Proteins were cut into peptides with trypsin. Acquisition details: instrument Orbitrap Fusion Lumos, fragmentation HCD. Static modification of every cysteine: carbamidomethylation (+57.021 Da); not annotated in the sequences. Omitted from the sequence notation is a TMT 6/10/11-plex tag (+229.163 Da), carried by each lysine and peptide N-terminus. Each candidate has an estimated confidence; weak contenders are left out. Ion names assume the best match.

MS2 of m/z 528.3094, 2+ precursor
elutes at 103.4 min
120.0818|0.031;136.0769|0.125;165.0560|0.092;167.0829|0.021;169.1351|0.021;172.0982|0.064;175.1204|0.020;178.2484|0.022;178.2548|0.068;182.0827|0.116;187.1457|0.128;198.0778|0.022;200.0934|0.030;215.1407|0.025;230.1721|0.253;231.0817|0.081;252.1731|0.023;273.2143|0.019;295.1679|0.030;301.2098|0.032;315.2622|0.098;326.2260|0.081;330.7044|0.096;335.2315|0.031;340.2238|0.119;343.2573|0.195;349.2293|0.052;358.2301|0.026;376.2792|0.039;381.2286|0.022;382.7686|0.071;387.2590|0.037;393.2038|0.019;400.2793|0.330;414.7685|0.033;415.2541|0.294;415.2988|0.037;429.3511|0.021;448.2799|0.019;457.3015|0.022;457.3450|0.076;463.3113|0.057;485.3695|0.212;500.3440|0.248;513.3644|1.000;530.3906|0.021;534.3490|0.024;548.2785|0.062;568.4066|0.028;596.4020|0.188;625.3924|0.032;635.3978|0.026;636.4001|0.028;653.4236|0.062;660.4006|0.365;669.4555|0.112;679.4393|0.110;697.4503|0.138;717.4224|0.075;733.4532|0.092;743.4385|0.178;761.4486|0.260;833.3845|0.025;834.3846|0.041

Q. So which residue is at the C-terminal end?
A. Residue: tyrosine (Y).

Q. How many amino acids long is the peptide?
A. 7 residues long.

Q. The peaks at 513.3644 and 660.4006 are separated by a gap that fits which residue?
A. Observed difference: 147.0362. Matching residue: methionine (M) with oxidation. Residue mass: 147.0354.

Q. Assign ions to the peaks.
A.
  136.0769 imm(Y)
  182.0827 y1+
  187.1457 internal TL-CO
  215.1407 internal TL
  230.1721 tag ion
  295.1679 y2+
  315.2622 a1+
  343.2573 b1+
  400.2793 b2+
  485.3695 a3+
  513.3644 b3+
  596.4020 b4-CH4SO+
  660.4006 b4+
  697.4503 b5-CH4SO+
  733.4532 a5+
  743.4385 b5-H2O+
  761.4486 b5+

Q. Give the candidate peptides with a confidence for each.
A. IGIM[+15.9949]TLY (0.99)

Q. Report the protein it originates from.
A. GTP-binding protein (Dhaf_4096, B8FTL3), residues 124 to 130.

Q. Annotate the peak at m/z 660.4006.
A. The signal at m/z 660.4006 is annotated b4+: the first 4 residues (IGIM), charge 1+.

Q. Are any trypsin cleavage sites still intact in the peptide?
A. No.